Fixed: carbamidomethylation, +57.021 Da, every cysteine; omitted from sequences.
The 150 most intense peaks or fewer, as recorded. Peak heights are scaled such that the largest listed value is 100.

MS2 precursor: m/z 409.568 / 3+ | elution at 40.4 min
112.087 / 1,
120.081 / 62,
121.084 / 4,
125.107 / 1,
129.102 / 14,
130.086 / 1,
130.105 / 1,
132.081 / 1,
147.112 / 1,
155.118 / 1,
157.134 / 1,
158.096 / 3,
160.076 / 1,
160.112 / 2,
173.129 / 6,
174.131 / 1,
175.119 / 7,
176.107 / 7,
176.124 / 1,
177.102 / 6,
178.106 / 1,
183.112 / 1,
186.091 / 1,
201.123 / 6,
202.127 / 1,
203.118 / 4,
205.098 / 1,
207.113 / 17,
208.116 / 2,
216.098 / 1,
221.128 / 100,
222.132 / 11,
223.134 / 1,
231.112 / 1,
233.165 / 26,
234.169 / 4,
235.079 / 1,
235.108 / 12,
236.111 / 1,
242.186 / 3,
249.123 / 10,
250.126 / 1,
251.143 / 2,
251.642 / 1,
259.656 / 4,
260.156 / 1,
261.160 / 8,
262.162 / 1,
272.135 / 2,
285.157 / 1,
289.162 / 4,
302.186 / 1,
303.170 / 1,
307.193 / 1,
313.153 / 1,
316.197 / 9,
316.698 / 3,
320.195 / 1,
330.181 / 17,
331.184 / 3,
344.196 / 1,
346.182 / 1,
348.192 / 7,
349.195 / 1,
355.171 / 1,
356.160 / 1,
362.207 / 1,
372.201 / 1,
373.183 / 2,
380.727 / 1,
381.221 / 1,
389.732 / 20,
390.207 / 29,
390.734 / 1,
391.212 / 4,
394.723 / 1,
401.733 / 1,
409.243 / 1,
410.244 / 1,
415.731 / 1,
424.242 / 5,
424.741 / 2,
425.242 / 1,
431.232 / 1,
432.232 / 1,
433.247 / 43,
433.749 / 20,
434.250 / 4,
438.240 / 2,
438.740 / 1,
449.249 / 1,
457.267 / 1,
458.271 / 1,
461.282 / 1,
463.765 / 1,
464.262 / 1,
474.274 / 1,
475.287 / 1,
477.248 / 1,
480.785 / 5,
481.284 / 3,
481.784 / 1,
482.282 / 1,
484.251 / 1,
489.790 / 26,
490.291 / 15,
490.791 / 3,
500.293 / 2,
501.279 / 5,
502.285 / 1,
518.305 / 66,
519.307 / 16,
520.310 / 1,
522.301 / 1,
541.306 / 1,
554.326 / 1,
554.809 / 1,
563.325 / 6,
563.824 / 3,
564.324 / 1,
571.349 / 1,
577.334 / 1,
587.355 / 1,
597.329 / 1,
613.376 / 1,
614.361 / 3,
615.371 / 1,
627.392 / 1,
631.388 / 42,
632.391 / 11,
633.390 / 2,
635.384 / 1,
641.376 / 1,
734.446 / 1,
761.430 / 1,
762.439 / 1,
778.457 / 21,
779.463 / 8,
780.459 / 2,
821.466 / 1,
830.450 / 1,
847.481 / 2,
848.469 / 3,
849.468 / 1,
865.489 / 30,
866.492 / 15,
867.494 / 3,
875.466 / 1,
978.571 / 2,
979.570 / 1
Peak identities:
y1 +R 175.119
y2 +N 289.162
y3 +T 390.207
y4 +K 518.305
y4++ 259.656
y5 +I 631.388
y5++ 316.197
y6 +F 778.457
y6++ 389.732
y7 +S 865.489
y7++ 433.247
y8 +L 978.571
y8++ 489.790
y9++ +F 563.325
b2 +TF 249.123
b3 +L 362.207
y2-NH3 272.135
y3-H2O 372.201
y3-NH3 373.183
y4-H2O 500.293
y4-NH3 501.279
y4-NH3++ 251.143
y5-H2O 613.376
y5-NH3 614.361
y5-H2O++ 307.193
y6-NH3 761.430
y6-H2O++ 380.727
y6-NH3++ 381.221
y7-H2O 847.481
y7-NH3 848.469
y7-H2O++ 424.242
y8-H2O++ 480.785
y9-NH3++ 554.809
b2-H2O 231.112
b3-H2O 344.196
b4-H2O 431.232
a2 221.128
LS-CO internal 173.129
LS-H2O internal 183.112
LS internal 201.123
SF-CO internal 207.113
TN internal 216.098
FL-CO internal 233.165
SF internal 235.108
IK internal 242.186
FL internal 261.160
FLS-H2O internal 330.181
FLS internal 348.192
immonium R-NH3 112.087
immonium F 120.081
immonium F iso1 121.084
LS-CO internal iso1 174.131
y1 iso1 176.124
LS internal iso1 202.127
SF-CO internal iso1 208.116
a2 iso1 222.132
a2 iso2 223.134
FL-CO internal iso1 234.169
SF internal iso1 236.111
b2 iso1 250.126
y4-NH3++ iso1 251.642
y4++ iso1 260.156
FL internal iso1 262.162
y5++ iso1 316.698
FLS-H2O internal iso1 331.184
FLS internal iso1 349.195
y3 iso1 391.212
y7-H2O++ iso1 424.741
y7-H2O++ iso2 425.242
y7++ iso1 433.749
y7++ iso2 434.250
y8-H2O++ iso1 481.284
y8-H2O++ iso2 481.784
y8-H2O++ iso3 482.282
y8++ iso1 490.291
y8++ iso2 490.791
y4-NH3 iso1 502.285
y4 iso1 519.307
y4 iso2 520.310
y9++ iso1 563.824
y9++ iso2 564.324
y5 iso1 632.391
y5 iso2 633.390
y6-NH3 iso1 762.439
y6 iso1 779.463
y6 iso2 780.459
y7-NH3 iso1 849.468
y7 iso1 866.492
y7 iso2 867.494
y8 iso1 979.570
Candidate: TFLSFIKTNR
Probability: 0.99
Formula: C57H91N15O15; Precursor neutral mass: 1225.682 Da; Residues whose order the peaks leave open: none

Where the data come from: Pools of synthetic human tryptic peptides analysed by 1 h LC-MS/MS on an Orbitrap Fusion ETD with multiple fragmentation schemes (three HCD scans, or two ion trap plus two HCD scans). The sample: run type: standard. These are HCD spectra. Sample: chemically synthesised peptides.